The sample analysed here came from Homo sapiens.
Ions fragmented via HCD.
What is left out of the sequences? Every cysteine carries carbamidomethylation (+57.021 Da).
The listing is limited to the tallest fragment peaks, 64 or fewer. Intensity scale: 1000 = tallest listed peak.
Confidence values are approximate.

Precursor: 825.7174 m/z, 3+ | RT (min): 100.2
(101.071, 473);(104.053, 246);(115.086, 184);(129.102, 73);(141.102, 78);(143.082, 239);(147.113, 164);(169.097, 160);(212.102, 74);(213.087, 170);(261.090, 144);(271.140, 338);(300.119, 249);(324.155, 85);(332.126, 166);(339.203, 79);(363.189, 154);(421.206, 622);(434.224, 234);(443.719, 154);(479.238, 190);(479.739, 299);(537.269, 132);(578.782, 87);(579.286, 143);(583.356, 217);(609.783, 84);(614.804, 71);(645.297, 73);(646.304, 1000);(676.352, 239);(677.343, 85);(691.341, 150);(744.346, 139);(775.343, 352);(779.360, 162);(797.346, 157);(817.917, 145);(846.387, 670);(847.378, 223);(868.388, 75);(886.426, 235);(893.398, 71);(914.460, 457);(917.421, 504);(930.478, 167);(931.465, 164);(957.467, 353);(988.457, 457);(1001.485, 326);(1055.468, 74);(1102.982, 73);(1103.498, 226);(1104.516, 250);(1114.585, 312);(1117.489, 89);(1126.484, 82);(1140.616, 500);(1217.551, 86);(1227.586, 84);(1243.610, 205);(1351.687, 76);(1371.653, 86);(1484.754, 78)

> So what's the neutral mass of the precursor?
The value is 2474.130 Da, the product of (m/z − 1.00728) and 3.

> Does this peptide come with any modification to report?
None to report.

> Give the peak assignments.
147.113 [y1], 363.189 [y3], 434.224 [y4], 646.304 [y6], 775.343 [y7], 846.387 [y8], 917.421 [y9], 988.457 [y10], 143.082 [b2], 271.140 [b3], 691.341 [b7], 129.102 [y1-H2O], 115.086 [a2], 324.155 [internal PPE], 332.126 [internal AME], 421.206 [internal PPPE], 537.269 [internal PPEAAA], 101.071 [Imm-Q], 104.053 [Imm-M]

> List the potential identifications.
AAQPPPEPPEAAAMEAAAEPDASEK
Match confidence: almost certain
Lower-ranked matches: nothing close

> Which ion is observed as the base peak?
At m/z 646.304: y6, corresponding to the last 6 residues (PDASEK), charge 1+.

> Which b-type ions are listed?
b2, b3 and b7.

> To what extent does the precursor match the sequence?
Using the theoretical m/z of 825.7163, one obtains an error of +1.3 ppm.